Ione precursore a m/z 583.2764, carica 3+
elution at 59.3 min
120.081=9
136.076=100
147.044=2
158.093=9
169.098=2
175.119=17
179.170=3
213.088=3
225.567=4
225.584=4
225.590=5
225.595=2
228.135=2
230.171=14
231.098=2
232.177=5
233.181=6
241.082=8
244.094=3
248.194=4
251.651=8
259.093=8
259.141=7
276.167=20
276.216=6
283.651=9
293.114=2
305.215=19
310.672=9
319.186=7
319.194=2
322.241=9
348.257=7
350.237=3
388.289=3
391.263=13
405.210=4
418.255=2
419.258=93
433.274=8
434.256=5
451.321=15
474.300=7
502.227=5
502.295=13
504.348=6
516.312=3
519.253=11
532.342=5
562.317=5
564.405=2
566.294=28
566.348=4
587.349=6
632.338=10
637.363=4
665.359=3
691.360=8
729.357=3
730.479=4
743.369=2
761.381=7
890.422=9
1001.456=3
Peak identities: y1 = 175.12; y2 = 276.17; y3 = 405.21; y4 = 519.25; y5 = 632.34; y6 = 761.38; y7 = 890.42; b1 = 419.26; b2 = 566.29; b3 = 729.36; y1-NH3 = 158.09; y2-NH3 = 259.14; y4-NH3 = 502.23; y6-H2O = 743.37; y8-H2O = 1001.46; b2-CH4SO = 502.30; b3-CH4SO = 665.36; a1 = 391.26; ET-H2O internal = 213.09; IN internal = 228.14; ET internal = 231.10; EE-H2O internal = 241.08; NE internal = 244.09; EE internal = 259.09; YE internal = 293.11; Y immonium = 136.08; cleaved tag = 305.22
Best match: [+304.2071]-NM[+15.9949]YEEEINETR (99%)
Modified residues: a TMTpro tag on the N-terminus and oxidation on M2
Theoretical neutral mass: 1746.8055 Da
Precursor mass error: +1.1 ppm
Cleavages seen: 10 of 10
Precursor neutral mass: 1746.807 Da

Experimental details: The sample is from Rattus norvegicus. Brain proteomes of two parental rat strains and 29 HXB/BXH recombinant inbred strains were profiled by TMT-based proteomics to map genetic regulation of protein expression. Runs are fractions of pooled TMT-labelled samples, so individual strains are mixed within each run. The sample: material: whole brain. Proteolysis: trypsin. Mass spectrometer Orbitrap Fusion, fragmentation HCD.